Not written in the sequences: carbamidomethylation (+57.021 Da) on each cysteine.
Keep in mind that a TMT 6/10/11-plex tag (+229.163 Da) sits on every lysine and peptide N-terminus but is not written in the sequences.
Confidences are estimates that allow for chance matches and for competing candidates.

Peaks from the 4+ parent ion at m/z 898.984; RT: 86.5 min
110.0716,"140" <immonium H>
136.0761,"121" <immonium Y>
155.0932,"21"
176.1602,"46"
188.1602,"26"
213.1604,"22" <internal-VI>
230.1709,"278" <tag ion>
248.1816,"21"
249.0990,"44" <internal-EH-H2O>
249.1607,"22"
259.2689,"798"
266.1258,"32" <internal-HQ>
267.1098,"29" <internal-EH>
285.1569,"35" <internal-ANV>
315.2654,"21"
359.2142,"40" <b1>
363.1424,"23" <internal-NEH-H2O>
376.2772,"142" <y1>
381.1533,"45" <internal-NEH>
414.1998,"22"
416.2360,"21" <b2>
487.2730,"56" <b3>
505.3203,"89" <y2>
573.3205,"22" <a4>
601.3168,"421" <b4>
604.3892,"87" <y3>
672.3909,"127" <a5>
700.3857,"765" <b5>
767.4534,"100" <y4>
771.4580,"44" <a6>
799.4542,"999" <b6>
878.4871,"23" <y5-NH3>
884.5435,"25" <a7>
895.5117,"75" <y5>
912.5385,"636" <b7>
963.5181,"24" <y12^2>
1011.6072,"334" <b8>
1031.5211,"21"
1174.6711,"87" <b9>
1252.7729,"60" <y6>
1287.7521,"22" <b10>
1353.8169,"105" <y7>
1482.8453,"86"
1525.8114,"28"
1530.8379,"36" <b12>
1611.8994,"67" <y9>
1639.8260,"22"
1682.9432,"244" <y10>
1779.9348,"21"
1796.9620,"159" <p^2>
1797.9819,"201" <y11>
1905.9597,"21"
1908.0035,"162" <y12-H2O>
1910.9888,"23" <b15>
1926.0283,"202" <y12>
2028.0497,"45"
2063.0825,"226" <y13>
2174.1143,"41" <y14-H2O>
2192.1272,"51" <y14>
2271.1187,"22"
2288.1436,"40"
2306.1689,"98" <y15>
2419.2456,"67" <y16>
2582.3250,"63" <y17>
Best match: EGANVVIVYLNEHQDAEETKQYVEK (0.99)
PTMs: only the fixed ones; Monoisotopic mass: 3591.9029 Da; Share of listed intensity explained: 84%; Bonds covered: 23 of 24; Protein's organism: Bacillus subtilis; Observed mass: 3591.907 Da; Residues the ladder does not order: none

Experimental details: Taxonomy: Bacillus subtilis PY79. Experimental condition: strain: PY79; material: mature spores; extract: high pH reversed-phase peptide fraction; fraction: 3. The digesting enzyme was trypsin. Instrument for these spectra: Orbitrap Fusion.